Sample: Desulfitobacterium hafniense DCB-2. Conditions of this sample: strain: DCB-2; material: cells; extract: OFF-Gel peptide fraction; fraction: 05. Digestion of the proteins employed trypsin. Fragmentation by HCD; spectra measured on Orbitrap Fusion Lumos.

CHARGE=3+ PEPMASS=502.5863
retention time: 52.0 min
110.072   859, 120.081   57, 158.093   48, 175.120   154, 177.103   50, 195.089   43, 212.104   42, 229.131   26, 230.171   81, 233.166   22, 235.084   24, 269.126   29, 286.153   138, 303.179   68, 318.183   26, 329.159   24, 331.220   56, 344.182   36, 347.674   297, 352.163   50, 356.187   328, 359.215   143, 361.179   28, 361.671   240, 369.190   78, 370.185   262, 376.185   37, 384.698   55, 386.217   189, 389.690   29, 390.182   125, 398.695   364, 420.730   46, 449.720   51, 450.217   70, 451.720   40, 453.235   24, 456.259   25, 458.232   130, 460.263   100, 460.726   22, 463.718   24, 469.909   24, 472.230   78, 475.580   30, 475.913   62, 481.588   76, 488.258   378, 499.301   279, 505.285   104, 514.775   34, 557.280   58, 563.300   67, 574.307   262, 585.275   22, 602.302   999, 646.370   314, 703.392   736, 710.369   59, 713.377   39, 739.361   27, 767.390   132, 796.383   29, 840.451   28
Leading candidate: (tmt)-EENHGFIM(ox)QR
Reliability: firm
Runners-up: none found
PTMs: a TMT 6/10/11-plex tag on the N-terminus and oxidation on M8 | Calculated mass: 1504.7296 Da | Mass error: +5.0 ppm | Matched intensity: 78% | Bond coverage: 9 of 9 | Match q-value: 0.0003 | Taxon: Desulfitobacterium hafniense
Peak labels:
110.072   859 <imm H>, 120.081   57 <imm F>, 158.093   48 <y1-17>, 175.120   154 <y1>, 177.103   50 <unknown>, 195.089   43 <int(HG)>, 212.104   42 <unknown>, 229.131   26 <unknown>, 230.171   81 <intact tag>, 233.166   22 <unknown>, 235.084   24 <unknown>, 269.126   29 <unknown>, 286.153   138 <y2-17>, 303.179   68 <y2>, 318.183   26 <int(GFI)>, 329.159   24 <unknown>, 331.220   56 <a1>, 344.182   36 <unknown>, 347.674   297 <unknown>, 352.163   50 <unknown>, 356.187   328 <unknown>, 359.215   143 <b1>, 361.179   28 <b4-18^2+>, 361.671   240 <b4-17^2+>, 369.190   78 <unknown>, 370.185   262 <b4^2+>, 376.185   37 <unknown>, 384.698   55 <unknown>, 386.217   189 <y3-64>, 389.690   29 <b5-18^2+>, 390.182   125 <b5-17^2+>, 398.695   364 <b5^2+>, 420.730   46 <unknown>, 449.720   51 <unknown>, 450.217   70 <y3>, 451.720   40 <unknown>, 453.235   24 <unknown>, 456.259   25 <unknown>, 458.232   130 <unknown>, 460.263   100 <a2>, 460.726   22 <unknown>, 463.718   24 <b6-17^2+>, 469.909   24 <unknown>, 472.230   78 <b6^2+>, 475.580   30 <unknown>, 475.913   62 <unknown>, 481.588   76 <unknown>, 488.258   378 <b2>, 499.301   279 <y4-64>, 505.285   104 <unknown>, 514.775   34 <unknown>, 557.280   58 <unknown>, 563.300   67 <y4>, 574.307   262 <a3>, 585.275   22 <b3-17>, 602.302   999 <b3>, 646.370   314 <y5-64>, 703.392   736 <y6-64>, 710.369   59 <y5>, 713.377   39 <unknown>, 739.361   27 <b4>, 767.390   132 <y6>, 796.383   29 <b5>, 840.451   28 <y7-64>